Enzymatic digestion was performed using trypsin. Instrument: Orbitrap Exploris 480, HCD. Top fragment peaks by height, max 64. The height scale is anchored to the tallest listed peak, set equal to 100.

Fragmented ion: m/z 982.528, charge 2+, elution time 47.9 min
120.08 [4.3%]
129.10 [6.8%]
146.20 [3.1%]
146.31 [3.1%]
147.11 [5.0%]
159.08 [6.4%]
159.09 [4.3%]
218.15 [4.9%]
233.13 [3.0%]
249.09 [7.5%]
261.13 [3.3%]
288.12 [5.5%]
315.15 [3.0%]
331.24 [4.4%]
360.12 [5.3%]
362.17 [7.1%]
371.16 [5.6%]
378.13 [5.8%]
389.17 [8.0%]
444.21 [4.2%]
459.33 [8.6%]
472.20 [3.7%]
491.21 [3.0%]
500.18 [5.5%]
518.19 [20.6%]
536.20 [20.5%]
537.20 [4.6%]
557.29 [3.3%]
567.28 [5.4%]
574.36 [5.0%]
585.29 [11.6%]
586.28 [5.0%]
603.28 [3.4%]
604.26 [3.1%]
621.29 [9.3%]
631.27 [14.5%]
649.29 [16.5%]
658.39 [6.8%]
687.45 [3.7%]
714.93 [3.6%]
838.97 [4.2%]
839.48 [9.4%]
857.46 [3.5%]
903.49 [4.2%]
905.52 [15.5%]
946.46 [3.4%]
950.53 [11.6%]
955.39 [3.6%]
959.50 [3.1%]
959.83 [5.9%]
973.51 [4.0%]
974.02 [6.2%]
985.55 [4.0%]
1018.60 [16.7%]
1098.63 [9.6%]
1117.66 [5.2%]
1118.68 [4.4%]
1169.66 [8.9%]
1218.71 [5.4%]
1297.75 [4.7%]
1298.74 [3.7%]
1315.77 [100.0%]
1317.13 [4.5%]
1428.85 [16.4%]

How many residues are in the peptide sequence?
Number of residues: 18.

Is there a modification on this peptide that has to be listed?
Modified: yes (oxidation on M5).

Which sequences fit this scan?
SAETM[Oxidation]LPTVISMLDKLAK
Est. probability: 99%
Close rivals: none close

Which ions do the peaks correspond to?
* 147.11 = y(1)
* 218.15 = y(2)
* 331.24 = y(3)
* 459.33 = y(4)
* 574.36 = y(5)
* 687.45 = y(6)
* 905.52 = y(8)
* 1018.60 = y(9)
* 1117.66 = y(10)
* 1218.71 = y(11)
* 1315.77 = y(12)
* 658.39 = y(12)²⁺
* 1428.85 = y(13)
* 714.93 = y(13)²⁺
* 838.97 = y(15)²⁺
* 903.49 = y(16)²⁺
* 159.08 = b(2)
* 288.12 = b(3)
* 389.17 = b(4)
* 536.20 = b(5)
* 649.29 = b(6)
* 946.46 = b(9)
* 129.10 = y(1)-H2O
* 1297.75 = y(12)-H2O
* 1298.74 = y(12)-NH3
* 371.16 = b(4)-H2O
* 472.20 = b(5)-CH4SO
* 518.19 = b(5)-H2O
* 585.29 = b(6)-CH4SO
* 631.27 = b(6)-H2O
* 621.29 = a(6)
* 950.53 = parent-CH4SO²⁺
* 973.51 = parent-H2O²⁺
* 974.02 = parent-NH3²⁺
* 233.13 = internal M[Oxidation]L-CO
* 249.09 = internal TM[Oxidation]
* 261.13 = internal M[Oxidation]L
* 360.12 = internal ETM[Oxidation]-H2O
* 362.17 = internal TM[Oxidation]L
* 378.13 = internal ETM[Oxidation]

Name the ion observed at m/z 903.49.
At m/z 903.49: y(16)²⁺, corresponding to the last 16 residues (ETMLPTVISMLDKLAK), charge 2+.

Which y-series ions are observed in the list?
y1, y2, y3, y4, y5, y6, y8, y9, y10, y11, y12, y13, y15 and y16.

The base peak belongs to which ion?
Identity of m/z 1315.77: y(12) - the last 12 residues (PTVISMLDKLAK), charge 1+.

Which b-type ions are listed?
b2, b3, b4, b5, b6 and b9.